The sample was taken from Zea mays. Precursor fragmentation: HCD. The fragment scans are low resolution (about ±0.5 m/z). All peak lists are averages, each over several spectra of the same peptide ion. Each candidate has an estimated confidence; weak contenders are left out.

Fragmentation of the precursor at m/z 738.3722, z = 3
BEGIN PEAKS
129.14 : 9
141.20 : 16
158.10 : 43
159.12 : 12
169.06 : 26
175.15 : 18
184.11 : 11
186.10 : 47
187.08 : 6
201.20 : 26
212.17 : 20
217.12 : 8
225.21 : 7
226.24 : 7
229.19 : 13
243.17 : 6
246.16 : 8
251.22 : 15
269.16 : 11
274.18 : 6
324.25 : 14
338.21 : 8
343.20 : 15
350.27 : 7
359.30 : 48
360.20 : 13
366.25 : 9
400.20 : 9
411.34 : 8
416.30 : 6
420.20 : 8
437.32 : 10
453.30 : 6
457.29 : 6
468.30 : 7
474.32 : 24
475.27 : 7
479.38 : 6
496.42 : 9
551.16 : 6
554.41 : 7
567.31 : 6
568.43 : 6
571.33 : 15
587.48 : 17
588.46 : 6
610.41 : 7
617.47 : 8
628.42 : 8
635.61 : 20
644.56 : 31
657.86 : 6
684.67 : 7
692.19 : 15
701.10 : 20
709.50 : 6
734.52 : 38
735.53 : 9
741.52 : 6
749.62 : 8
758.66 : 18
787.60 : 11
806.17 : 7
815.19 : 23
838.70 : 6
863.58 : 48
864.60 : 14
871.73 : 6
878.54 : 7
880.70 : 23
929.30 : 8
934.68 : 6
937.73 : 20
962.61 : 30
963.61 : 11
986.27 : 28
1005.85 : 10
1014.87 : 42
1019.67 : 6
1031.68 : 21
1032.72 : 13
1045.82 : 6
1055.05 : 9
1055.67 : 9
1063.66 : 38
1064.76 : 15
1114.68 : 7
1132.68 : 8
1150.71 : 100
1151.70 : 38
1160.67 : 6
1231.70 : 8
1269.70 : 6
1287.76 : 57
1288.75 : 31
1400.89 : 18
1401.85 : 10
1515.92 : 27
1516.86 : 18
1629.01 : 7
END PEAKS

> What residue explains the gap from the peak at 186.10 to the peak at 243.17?
Spacing 57.07 -> glycine (G), residue mass 57.02.

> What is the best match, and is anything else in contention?
1) NAGPNMIDIHSTVEFLDALR - 99%

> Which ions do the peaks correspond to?
  158.10 a2
  169.06 b2-17
  175.15 y1
  186.10 b2
  225.21 b3-18
  226.24 b3-17
  243.17 b3
  359.30 y3
  360.20 y3 M+1
  437.32 b5-17
  457.29 y4-17
  474.32 y4
  475.27 y4 M+1
  587.48 y5
  588.46 y5 M+1
  617.47 b12-18^2
  635.61 y11-18^2
  644.56 y11^2
  692.19 y12-18^2
  701.10 y12^2
  734.52 y6
  735.53 y6 M+1
  749.62 y13-18^2
  758.66 y13^2
  806.17 y14-18^2
  815.19 y14^2
  863.58 y7
  864.60 y7 M+1
  871.73 y15-18^2
  880.70 y15^2
  937.73 y16^2
  962.61 y8
  986.27 y17^2
  1014.87 y18^2
  1063.66 y9
  1064.76 y9 M+1
  1150.71 y10
  1151.70 y10 M+1
  1269.70 y11-18
  1287.76 y11
  1288.75 y11 M+1
  1400.89 y12
  1401.85 y12 M+1
  1515.92 y13
  1516.86 y13 M+1
  1629.01 y14

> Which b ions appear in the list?
b2 and b3.

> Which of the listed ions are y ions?
y1, y3, y4, y5, y6, y7, y8, y9, y10, y11, y12, y13, y14, y15, y16, y17 and y18.

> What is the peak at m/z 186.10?
The peak at m/z 186.10 is assigned to b2, which represents the first 2 residues (NA), charge 1+.

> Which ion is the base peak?
m/z 1150.71 is due to y10, that is, the last 10 residues (STVEFLDALR), charge 1+.